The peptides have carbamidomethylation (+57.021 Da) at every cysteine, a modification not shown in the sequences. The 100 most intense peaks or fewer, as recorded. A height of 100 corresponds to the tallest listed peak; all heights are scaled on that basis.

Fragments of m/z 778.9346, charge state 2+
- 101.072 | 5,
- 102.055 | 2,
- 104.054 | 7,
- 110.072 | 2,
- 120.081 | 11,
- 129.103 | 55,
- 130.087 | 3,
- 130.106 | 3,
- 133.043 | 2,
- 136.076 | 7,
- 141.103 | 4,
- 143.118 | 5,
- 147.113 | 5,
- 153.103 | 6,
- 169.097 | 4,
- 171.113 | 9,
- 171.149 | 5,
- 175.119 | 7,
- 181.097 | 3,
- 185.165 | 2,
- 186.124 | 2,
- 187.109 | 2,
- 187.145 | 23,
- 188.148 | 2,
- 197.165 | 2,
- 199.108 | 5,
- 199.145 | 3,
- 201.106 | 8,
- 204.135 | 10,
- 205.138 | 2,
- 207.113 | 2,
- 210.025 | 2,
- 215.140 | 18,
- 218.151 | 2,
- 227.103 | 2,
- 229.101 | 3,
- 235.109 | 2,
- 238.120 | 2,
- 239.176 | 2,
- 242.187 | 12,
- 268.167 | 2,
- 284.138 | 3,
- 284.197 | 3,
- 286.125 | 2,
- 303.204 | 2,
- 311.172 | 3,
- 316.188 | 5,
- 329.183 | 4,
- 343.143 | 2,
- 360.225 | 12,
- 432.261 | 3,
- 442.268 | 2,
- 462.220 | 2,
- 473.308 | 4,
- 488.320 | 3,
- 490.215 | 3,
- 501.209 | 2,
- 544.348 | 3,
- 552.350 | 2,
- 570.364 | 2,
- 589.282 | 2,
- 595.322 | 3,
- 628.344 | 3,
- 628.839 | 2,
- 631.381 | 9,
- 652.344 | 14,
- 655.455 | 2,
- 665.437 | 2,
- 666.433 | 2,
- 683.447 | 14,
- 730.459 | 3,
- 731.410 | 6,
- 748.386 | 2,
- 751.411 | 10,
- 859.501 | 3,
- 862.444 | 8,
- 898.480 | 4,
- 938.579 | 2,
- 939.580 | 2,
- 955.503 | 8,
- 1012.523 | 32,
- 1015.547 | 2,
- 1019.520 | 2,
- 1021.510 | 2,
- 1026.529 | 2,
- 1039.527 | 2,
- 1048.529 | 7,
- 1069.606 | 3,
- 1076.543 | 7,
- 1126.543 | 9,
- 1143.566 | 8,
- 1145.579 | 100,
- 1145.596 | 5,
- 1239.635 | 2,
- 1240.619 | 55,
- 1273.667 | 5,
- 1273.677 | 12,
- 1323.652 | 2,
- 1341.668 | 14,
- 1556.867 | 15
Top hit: GIIKPWMGGEISLR [confident]
Modifications: none
Elemental formula: C71H117N19O18S
Matched intensity: 27%
From protein: Bifunctional ligase/repressor BirA (birA, P06709)
Location: 304-317
Species: Escherichia coli
Cleavage: one end was not made by the enzyme
Order taken from the database: G1-I2, G8-E10, I11-L13
Annotation: 175.119 (y(1)); 488.320 (y(4)); 731.410 (y(7)); 862.444 (y(8)); 1048.529 (y(9)); 1145.579 (y(10)); 1273.677 (y(11)); 171.113 (b(2)); 284.197 (b(3)); 153.103 (b(2)-H2O); 143.118 (a(2)); 1556.867 (precursor); 102.055 (imm(E)); 104.054 (imm(M))

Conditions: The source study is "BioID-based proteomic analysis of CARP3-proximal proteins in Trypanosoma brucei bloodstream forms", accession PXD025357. In terms of species, the sample is from Trypanosoma brucei. Recorded for this sample: material: cells; time: bloodstream form. Protease used: trypsin. Instrument | Q Exactive. Peaks come from MaxQuant's processed lists, in which most multiply charged fragments are given as 1+.